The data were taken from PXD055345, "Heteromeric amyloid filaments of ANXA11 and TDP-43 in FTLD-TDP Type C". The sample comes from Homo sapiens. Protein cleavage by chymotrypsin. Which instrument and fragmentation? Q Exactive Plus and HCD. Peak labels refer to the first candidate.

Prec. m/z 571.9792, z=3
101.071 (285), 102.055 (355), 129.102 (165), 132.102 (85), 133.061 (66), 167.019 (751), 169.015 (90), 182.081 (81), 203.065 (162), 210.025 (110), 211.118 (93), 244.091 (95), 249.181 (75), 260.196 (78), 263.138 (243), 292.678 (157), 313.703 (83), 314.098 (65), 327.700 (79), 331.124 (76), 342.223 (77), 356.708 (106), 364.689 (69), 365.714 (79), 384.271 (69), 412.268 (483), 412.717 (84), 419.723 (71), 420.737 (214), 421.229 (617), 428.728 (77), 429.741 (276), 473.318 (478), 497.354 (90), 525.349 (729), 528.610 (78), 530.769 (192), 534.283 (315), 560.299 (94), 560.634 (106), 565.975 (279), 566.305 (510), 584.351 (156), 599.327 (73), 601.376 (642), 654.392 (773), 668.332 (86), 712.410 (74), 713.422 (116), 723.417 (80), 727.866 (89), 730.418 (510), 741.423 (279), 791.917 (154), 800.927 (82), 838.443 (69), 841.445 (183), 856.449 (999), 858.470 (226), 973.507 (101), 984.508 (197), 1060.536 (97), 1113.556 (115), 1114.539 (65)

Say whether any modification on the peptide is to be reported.
Modifications to report: none.

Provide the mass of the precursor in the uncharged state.
1712.916 Da, the result of (m/z minus 1.00728) times 3.

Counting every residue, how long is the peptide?
15 residues long.

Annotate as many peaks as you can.
imm. Q at 101.071; imm. E at 102.055; y1 at 132.102; int. SD at 203.065; b2-NH3 at 211.118; int. DQ at 244.091; y2 at 260.196; y5-NH3²⁺ at 292.678; b6²⁺ at 327.700; int. SDQ at 331.124; int. GRK at 342.223; y6-H2O²⁺ at 356.708; y6²⁺ at 365.714; a4 at 384.271; b4 at 412.268; b8-H2O²⁺ at 419.723; y7-H2O²⁺ at 420.737; y7-NH3²⁺ at 421.229; b8²⁺ at 428.728; y7²⁺ at 429.741; y4 at 473.318; a5 at 497.354; b5 at 525.349; y9²⁺ at 530.769; precursor-H2O³⁺ at 565.975; precursor-NH3³⁺ at 566.305; y5-NH3 at 584.351; y5 at 601.376; b6 at 654.392; y6-H2O at 712.410; b7-H2O at 723.417; b13²⁺ at 727.866; y6 at 730.418; b7 at 741.423; b14²⁺ at 791.917; b8-H2O at 838.443; y7-NH3 at 841.445; b8 at 856.449; y7 at 858.470; y8 at 973.507; b9 at 984.508; y9 at 1060.536; b10 at 1113.556

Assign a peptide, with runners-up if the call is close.
ARAIIESDQEQGRKL (0.99)

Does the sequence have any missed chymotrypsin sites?
No.

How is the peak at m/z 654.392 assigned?
mz=654.392; ion=b6; description=the first 6 residues (ARAIIE), charge 1+

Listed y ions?
y1, y2, y4, y5, y6, y7, y8 and y9.

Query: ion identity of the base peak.
m/z 856.449 is assigned as b8, that is, the first 8 residues (ARAIIESD), charge 1+.